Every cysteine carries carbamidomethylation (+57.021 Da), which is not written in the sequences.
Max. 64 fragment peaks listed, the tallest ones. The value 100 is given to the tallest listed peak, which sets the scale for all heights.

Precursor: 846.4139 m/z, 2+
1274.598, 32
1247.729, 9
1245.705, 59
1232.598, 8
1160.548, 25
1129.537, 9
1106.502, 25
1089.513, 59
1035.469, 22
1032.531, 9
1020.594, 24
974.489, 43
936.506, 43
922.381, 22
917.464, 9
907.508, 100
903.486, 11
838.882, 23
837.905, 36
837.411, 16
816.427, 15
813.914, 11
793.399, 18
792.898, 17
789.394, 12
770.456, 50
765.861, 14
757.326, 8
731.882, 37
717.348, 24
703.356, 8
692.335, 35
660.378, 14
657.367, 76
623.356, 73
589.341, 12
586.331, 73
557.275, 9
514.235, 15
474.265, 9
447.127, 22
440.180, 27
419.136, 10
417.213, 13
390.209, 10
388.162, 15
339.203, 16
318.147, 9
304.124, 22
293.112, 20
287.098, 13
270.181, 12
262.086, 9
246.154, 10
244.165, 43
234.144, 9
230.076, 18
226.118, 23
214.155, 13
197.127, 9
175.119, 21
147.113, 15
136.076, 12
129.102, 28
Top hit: NDGCPQIHLAPVASGR (99%)
Elemental formula: C70H114N24O23S
Monoisotopic mass: 1690.8209 Da
Precursor mass error: -4.5 ppm
Matched intensity: 52%
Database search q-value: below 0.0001
Stretches of unproven order: P5-Q6, P11-V12, A13-G15
Peak annotations: 175.12 [y1]; 197.13 [int(PV)]; 226.12 [int(PQ)]; 230.08 [b2]; 287.10 [b3]; 339.20 [int(PQI)]; 390.21 [y4]; 419.14 [a4]; 447.13 [b4]; 586.33 [y6]; 589.34 [int(PQIHL)]; 623.36 [y12^2]; 657.37 [y7]; 660.38 [int(PQIHLA)]; 731.88 [y14^2]; 770.46 [y8]; 789.39 [y15^2]; 837.41 [prec-H2O^2]; 837.91 [prec-NH3^2]; 907.51 [y9]; 922.38 [b8]; 1020.59 [y10]; 1035.47 [b9]; 1106.50 [b10]; 1245.71 [y12]
Looks chimeric with: VGIM[Oxidation]NADGTVNEEVAR, charge 2, m/z 845.91; its peaks: 246.15 [y2]; 270.18 [b3]; 417.21 [b4]; 474.27 [y4]; 717.35 [y6]; 917.46 [y8]; 974.49 [y9]; 1089.51 [y10]; 1160.55 [y11]; 1274.60 [y12]

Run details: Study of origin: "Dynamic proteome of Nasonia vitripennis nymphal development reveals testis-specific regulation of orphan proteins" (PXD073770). The material is from Nasonia vitripennis. Proteins were subjected to digestion with trypsin. Mass spectrometer: Q Exactive HF.